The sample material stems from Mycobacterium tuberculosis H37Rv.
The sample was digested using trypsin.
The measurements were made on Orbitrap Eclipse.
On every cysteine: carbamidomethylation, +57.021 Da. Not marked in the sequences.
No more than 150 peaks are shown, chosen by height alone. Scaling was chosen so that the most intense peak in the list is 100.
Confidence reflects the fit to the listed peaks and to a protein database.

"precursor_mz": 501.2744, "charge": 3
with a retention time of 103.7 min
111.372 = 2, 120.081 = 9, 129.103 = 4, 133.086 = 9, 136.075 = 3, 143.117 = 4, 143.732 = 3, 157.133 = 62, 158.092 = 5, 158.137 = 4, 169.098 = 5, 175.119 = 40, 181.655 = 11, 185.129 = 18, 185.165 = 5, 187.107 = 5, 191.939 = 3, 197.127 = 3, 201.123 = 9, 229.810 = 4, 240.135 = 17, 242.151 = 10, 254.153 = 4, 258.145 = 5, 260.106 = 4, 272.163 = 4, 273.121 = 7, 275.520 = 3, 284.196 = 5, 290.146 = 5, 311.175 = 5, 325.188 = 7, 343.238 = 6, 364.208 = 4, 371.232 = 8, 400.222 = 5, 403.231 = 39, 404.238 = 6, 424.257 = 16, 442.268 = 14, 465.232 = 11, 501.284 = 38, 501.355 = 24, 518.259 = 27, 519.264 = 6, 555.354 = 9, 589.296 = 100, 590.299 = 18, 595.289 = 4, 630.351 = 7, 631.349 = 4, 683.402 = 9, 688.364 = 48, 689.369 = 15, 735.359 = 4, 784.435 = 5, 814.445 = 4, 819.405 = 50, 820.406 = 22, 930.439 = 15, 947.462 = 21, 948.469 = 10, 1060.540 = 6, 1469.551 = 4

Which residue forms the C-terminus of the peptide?
R (arginine).

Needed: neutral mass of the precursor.
The value is 1500.801 Da, the product of (m/z − 1.00728) and 3.

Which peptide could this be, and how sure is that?
AIVSAIQMVADIDR - near certain

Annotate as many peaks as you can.
175.119 y1 +R; 290.146 y2 +D; 403.231 y3 +I; 518.259 y4 +D; 589.296 y5 +A; 688.364 y6 +V; 819.405 y7 +M; 947.462 y8 +Q; 1060.540 y9 +I; 185.129 b2 +AI; 284.196 b3 +V; 371.232 b4 +S; 442.268 b5 +A; 555.354 b6 +I; 683.402 b7 +Q; 814.445 b8 +M; 158.092 y1-NH3; 273.121 y2-NH3; 930.439 y8-NH3; 465.232 y8-H2O++; 424.257 b5-H2O; 157.133 a2; 343.238 a4; 169.098 internal-VS-H2O; 187.107 internal-VS; 240.135 internal-VSA-H2O; 242.151 internal-IQ; 254.153 internal-SAI-H2O; 258.145 internal-VSA; 260.106 internal-QM; 272.163 internal-SAI; 400.222 internal-SAIQ; 158.137 a2 isotope; 404.238 y3 isotope; 519.264 y4 isotope; 590.299 y5 isotope; 689.369 y6 isotope; 820.406 y7 isotope; 948.469 y8 isotope

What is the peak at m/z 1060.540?
Assignment for m/z 1060.540: y9, i.e. the last 9 residues (IQMVADIDR), charge 1+.

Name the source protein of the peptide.
Phosphate-specific transport system accessory protein PhoU homolog 2 (phoU2, P9WI95), residues 79 to 92.